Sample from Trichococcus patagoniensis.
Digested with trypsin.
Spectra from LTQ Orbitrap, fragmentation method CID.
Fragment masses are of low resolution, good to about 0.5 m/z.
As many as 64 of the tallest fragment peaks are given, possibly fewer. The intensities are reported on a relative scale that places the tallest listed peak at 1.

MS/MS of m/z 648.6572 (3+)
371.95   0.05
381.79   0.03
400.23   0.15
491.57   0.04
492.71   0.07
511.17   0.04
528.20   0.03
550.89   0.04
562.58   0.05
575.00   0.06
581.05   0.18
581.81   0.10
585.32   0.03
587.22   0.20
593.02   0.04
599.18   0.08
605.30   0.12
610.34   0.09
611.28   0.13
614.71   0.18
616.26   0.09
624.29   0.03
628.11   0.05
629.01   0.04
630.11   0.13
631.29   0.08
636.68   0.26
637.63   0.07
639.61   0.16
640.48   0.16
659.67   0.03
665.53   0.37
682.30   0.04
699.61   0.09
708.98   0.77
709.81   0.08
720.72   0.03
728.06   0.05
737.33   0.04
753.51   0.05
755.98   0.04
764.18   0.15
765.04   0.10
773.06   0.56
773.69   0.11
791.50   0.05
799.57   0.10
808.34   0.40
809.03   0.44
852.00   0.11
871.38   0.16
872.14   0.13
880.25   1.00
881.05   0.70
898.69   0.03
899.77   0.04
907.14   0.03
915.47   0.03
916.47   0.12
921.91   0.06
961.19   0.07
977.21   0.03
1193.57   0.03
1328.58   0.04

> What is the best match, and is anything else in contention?
LAGSAQSTNEADAPKAPGMK
Match confidence: 99%

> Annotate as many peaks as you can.
799.57 = y8, 614.71 = y12^2+, 665.53 = y13^2+, 708.98 = y14^2+, 773.06 = y15^2+, 808.34 = y16^2+, 852.00 = y17^2+, 880.25 = y18^2+, 611.28 = y19^3+, 400.23 = b5, 528.20 = b6, 871.38 = y18-18^2+, 511.17 = b6-17, 587.22 = a7 or y18^3+